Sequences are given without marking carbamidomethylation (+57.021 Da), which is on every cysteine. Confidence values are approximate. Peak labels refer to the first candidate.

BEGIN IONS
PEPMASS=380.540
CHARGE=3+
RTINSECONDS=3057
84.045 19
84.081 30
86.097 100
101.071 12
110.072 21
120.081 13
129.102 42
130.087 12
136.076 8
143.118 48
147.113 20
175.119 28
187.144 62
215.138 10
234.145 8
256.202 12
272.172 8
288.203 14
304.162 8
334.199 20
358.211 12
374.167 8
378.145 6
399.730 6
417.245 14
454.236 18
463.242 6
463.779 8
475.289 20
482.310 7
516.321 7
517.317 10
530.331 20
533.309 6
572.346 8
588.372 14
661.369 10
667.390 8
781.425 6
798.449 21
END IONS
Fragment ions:
175.119	y1
304.162	y2
417.245	y3
530.331	y4
667.390	y5
334.199	y5++
463.242	y7++
215.138	b2
454.236	y7-H2O++
187.144	a2
84.045	immonium E-H2O
86.097	immonium L/I
110.072	immonium H
Proposed sequence: TIEEHLIER (confidence 99%)
PTMs: none
Formula: C49H82N14O17
Theoretical neutral mass: 1138.5982 Da
Explained intensity: 47%
Bond coverage: 6 of 8
Protein: Nucleolar complex protein 3 homolog (NOC3L, Q8WTT2)
Measured neutral mass: 1138.598 Da

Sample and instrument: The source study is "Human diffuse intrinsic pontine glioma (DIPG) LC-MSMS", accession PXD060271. The sample was prepared from Homo sapiens. Conditions of this sample: material: cells; extract: anti-Flag immunoprecipitation. The protein sample was treated with trypsin for digestion. Instrument: Q Exactive HF (fragmentation by HCD).